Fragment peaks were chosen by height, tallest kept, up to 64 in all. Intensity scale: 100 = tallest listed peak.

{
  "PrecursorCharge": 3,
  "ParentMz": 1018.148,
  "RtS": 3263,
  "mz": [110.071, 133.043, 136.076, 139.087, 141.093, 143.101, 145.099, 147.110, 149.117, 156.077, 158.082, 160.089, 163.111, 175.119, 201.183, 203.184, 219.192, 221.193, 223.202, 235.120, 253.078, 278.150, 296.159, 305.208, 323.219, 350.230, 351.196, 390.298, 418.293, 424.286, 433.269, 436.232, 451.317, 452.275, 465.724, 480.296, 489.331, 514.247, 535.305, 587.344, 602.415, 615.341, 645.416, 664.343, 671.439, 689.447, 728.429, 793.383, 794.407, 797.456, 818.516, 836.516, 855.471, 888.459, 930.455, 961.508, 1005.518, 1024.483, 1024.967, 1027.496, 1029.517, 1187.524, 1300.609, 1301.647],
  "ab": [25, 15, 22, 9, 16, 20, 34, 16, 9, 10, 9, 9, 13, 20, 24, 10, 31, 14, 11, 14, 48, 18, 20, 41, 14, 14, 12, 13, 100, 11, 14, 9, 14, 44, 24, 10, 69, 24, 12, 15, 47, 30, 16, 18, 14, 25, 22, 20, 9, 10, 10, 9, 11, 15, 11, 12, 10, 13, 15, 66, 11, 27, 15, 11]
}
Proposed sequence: [iTRAQ8plex]-FYLC[Carbamidomethyl]TPPTM[Oxidation]SSFLC[Carbamidomethyl]PHEEVFNR
Confidence in the match: very high
Mods: an iTRAQ 8-plex tag on the N-terminus, carbamidomethylation on C4, oxidation on M9 and carbamidomethylation on C14
Calculated monoisotopic mass: 3051.4236 Da
Neutral mass: 3051.422 Da
Peak assignments: 110.071 [immonium H], 133.043 [immonium C(cam)], 136.076 [immonium Y], 175.119 [y(1)], 278.150 [internal-TPP-H2O], 296.159 [internal-TPP], 424.286 [a(1)], 436.232 [y(3)], 452.275 [b(1)], 465.724 [y(7)++], 514.247 [y(8)++], 535.305 [y(4)], 587.344 [a(2)], 615.341 [b(2)], 664.343 [y(5)], 728.429 [b(3)], 793.383 [y(6)], 888.459 [b(4)], 1027.496 [y(8)], 1187.524 [y(9)], 1300.609 [y(10)]

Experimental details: The origin of the sample is Penaeus vannamei. Recorded for this sample: material: hepatopancreas; treatment: white spot syndrome virus infection; time: 12 h post infection. Peptides were produced with trypsin as the protease. Acquisition instrument: Q Exactive HF.